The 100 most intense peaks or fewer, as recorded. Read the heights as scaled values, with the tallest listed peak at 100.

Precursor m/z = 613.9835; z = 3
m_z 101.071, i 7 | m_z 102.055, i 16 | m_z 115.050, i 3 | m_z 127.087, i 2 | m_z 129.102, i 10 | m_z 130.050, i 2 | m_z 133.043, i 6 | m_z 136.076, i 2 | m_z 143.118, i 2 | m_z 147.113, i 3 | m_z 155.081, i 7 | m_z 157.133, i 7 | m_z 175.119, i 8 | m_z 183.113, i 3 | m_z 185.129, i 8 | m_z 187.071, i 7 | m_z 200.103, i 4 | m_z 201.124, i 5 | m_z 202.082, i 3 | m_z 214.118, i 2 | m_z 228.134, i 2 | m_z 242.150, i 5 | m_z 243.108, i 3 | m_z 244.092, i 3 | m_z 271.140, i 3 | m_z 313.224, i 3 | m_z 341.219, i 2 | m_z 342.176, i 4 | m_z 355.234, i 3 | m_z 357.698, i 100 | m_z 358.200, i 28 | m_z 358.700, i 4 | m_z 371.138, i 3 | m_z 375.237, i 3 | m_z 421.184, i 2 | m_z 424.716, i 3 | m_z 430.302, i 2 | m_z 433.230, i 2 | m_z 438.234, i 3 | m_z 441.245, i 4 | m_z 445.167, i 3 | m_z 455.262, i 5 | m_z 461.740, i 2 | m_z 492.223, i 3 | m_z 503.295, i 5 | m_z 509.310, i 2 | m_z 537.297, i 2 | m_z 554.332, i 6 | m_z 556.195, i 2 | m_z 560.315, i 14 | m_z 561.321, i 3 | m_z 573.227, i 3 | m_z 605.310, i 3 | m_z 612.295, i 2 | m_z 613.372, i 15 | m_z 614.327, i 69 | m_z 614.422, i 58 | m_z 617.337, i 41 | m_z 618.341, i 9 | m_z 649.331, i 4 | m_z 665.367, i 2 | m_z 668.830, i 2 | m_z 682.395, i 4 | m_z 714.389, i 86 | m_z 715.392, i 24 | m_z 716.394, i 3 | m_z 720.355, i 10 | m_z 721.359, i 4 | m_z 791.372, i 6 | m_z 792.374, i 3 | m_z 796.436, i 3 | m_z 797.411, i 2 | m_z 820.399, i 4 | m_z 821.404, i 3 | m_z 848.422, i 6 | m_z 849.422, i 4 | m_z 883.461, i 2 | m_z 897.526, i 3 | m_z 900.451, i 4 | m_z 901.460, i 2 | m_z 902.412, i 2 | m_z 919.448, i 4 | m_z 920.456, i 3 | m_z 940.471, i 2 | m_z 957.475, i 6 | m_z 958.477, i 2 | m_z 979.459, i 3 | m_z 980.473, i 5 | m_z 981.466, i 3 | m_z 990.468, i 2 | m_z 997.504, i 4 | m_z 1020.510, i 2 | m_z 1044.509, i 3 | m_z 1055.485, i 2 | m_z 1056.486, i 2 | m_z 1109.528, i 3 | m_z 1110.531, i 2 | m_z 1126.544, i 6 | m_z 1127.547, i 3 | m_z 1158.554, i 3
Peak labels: 101.071 [imm. Q] | 102.055 [imm. E] | 115.050 [internal-GG] | 127.087 [internal-PG-CO] | 155.081 [internal-PG] | 157.133 [a2] | 175.119 [y1] | 183.113 [internal-SI-H2O] | 185.129 [b2] | 187.071 [internal-GE] | 201.124 [internal-SI] | 202.082 [internal-NS] | 214.118 [internal-VN] | 228.134 [internal-VQ] | 242.150 [b3] | 243.108 [internal-QN] | 244.092 [internal-GGE] | 271.140 [internal-GVN] | 313.224 [a4] | 341.219 [b4] | 342.176 [internal-NVQ] | 357.698 [y8++] | 358.200 [y8++ M+1] | 358.700 [y8++ M+2] | 375.237 [y3] | 438.234 [b5-NH3] | 441.245 [internal-VNVQ] | 455.262 [b5] | 503.295 [y5] | 537.297 [b6-NH3] | 554.332 [b6] | 560.315 [y6] | 561.321 [y6 M+1] | 617.337 [y7] | 618.341 [y7 M+1] | 665.367 [b7-NH3] | 682.395 [b7] | 714.389 [y8] | 715.392 [y8 M+1] | 716.394 [y8 M+2] | 791.372 [y17-NH3++] | 796.436 [b8] | 883.461 [b9] | 900.451 [y10] | 901.460 [y10 M+1] | 940.471 [b10] | 957.475 [y11] | 958.477 [y11 M+1] | 980.473 [b11-NH3] | 997.504 [b11] | 1044.509 [y12] | 1109.528 [b12-NH3] | 1110.531 [b12-NH3 M+1] | 1126.544 [b12] | 1127.547 [b12 M+1] | 1158.554 [y13]
Peptide: IAGVNVQNSGGEPGGGASIR
Confidence in the match: firm, 99%
Molecular formula: C75H126N26O28; Calculated monoisotopic mass: 1838.9235 Da; Precursor mass error: +2.8 ppm; Share of listed intensity explained: 65%; Bond coverage: 16 of 19; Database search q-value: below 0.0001; Observed mass: 1838.929 Da
Further peaks fit a co-eluting peptide: YRSELAQAQADLANC[+57.0215]K [z=3] - 147.113 [y1] | 421.184 [y3] | 492.223 [y4] | 605.310 [y5] | 649.331 [b5] | 848.422 [b7] | 990.468 [y9]

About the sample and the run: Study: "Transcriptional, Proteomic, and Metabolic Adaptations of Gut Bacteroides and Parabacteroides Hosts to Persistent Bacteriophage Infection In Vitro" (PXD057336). The digest was prepared with trypsin. Mass spectrometer: Orbitrap Exploris 480. Fragmentation method: HCD.